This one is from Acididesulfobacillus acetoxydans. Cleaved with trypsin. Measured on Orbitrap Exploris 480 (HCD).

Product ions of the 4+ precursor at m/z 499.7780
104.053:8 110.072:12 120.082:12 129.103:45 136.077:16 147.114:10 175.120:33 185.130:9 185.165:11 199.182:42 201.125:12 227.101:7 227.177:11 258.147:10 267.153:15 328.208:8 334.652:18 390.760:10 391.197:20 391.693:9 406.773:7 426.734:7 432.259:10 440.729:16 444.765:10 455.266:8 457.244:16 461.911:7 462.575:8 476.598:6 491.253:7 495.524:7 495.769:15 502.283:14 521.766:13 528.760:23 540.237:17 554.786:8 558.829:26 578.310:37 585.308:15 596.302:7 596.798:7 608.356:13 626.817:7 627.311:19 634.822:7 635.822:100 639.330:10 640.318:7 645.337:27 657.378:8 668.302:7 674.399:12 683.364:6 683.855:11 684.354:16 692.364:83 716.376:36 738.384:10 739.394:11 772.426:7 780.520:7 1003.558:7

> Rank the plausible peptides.
MDRHQLVIDTLNKKER
P(correct): 0.99
Also possible: n/a

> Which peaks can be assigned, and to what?
175.120 (y1) | 432.259 (y3) | 674.399 (y5) | 444.765 (y7^2+) | 1003.558 (y8) | 502.283 (y8^2+) | 558.829 (y9^2+) | 608.356 (y10^2+) | 540.237 (b4) | 668.302 (b5) | 334.652 (b5^2+) | 391.197 (b6^2+) | 440.729 (b7^2+) | 554.786 (b9^2+) | 657.378 (y5-NH3) | 596.302 (b10-H2O^2+) | 596.798 (b10-NH3^2+) | 495.524 (p-NH3^4+) | 104.053 (immonium M) | 110.072 (immonium H)